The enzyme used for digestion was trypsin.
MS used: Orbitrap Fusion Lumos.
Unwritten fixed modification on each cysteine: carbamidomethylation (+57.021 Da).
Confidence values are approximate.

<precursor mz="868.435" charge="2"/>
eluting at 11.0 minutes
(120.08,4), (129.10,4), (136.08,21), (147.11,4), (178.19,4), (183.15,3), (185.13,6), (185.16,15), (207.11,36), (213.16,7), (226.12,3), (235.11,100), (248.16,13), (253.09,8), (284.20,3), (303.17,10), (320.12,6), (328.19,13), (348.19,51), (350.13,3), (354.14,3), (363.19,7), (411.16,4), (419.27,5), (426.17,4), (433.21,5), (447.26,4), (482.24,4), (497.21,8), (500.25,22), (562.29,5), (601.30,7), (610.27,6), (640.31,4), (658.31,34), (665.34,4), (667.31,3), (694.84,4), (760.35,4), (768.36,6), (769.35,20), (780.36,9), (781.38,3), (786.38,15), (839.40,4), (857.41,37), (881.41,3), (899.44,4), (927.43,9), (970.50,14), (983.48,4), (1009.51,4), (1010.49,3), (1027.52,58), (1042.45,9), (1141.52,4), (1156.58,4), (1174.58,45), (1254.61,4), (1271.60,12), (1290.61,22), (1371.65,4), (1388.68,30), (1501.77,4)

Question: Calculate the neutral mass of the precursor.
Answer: 1734.855 Da [(m/z − 1.00728) × 2].

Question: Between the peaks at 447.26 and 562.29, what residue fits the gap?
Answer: Observed difference: 115.03. Matching residue: aspartate (D). Residue mass: 115.03.

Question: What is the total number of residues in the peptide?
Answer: 16 residues in total.

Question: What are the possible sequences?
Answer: YALVDFGLAQGTHDTK
Match confidence: almost certain
Also possible: none close

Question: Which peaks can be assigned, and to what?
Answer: 120.08 imm F | 129.10 y1-H2O | 136.08 imm Y | 147.11 y1 | 185.13 internal AL | 185.16 internal LV-CO | 207.11 a2 | 213.16 internal LV | 235.11 b2 | 248.16 y2 | 253.09 internal HD | 284.20 internal ALV | 320.12 internal DFG | 328.19 internal LVD | 348.19 b3 | 354.14 internal THD | 363.19 y3 | 411.16 internal GTHD | 419.27 a4 | 433.21 internal DFGL | 447.26 b4 | 482.24 y4-H2O | 500.25 y4 | 562.29 b5 | 601.30 y5 | 640.31 y6-H2O | 658.31 y6 | 694.84 y13^2 | 768.36 y7-H2O | 769.35 y7-NH3 | 786.38 y7 | 839.40 y8-H2O | 857.41 y8 | 970.50 y9 | 1009.51 y10-H2O | 1010.49 y10-NH3 | 1027.52 y10 | 1156.58 y11-H2O | 1174.58 y11 | 1271.60 y12-H2O | 1371.65 y13-NH3 | 1388.68 y13 | 1501.77 y14

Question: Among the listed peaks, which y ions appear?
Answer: y1, y2, y3, y4, y5, y6, y7, y8, y9, y10, y11, y13 and y14.

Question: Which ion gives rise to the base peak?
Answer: The peak at m/z 235.11 is assigned to b2, which represents the first 2 residues (YA), charge 1+.